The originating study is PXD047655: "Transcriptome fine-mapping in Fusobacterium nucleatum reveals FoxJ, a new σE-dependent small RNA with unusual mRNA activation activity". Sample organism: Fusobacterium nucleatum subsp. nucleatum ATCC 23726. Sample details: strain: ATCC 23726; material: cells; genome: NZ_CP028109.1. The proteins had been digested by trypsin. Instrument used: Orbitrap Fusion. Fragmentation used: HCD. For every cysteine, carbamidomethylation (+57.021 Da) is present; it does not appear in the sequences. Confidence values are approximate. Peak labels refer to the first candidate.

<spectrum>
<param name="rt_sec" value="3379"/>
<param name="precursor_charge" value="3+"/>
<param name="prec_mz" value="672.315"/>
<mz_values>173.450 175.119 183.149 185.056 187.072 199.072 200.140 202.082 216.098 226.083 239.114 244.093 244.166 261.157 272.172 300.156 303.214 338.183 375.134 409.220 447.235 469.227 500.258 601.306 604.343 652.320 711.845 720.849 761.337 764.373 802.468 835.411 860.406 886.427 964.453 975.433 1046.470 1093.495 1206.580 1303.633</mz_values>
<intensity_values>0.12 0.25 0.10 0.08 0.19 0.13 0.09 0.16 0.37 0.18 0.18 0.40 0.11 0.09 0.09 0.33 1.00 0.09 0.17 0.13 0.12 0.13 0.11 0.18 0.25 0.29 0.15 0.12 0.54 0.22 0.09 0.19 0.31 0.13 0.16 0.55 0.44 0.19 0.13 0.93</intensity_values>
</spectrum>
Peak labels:
| m/z | ion |
|---|---|
| 175.119 | y1 |
| 303.214 | y2 |
| 604.343 | y5 |
| 764.373 | y6 |
| 835.411 | y7 |
| 964.453 | y8 |
| 1093.495 | y9 |
| 1206.580 | y10 |
| 1303.633 | y11 |
| 652.320 | y11²⁺ |
| 720.849 | y12²⁺ |
| 886.427 | y15²⁺ |
| 244.093 | b2 |
| 375.134 | b3 |
| 711.845 | y12-H2O²⁺ |
| 226.083 | b2-H2O |
| 216.098 | a2 |
| 239.114 | int. TH |
| 338.183 | int. VTH |
| 469.227 | int. MVTH |
ID: NEMVTHPLEEACSVDKR
ID confidence: near certain
Theoretical neutral mass: 2013.9248 Da
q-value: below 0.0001
From protein: ATP-dependent 6-phosphofructokinase (pfkA, Q8RG98)
Protein positions: 291-307
Neutral mass: 2013.923 Da
Residues whose order the peaks leave open: N1-E2, V4-T5, S13-D15
Likely also present: DALADVCTGGNPR [z=2] - b2 187.072, y2 272.172, b3 300.156, y5 500.258, y6 601.306, y7 761.337, y8 860.406, y9 975.433, y10 1046.470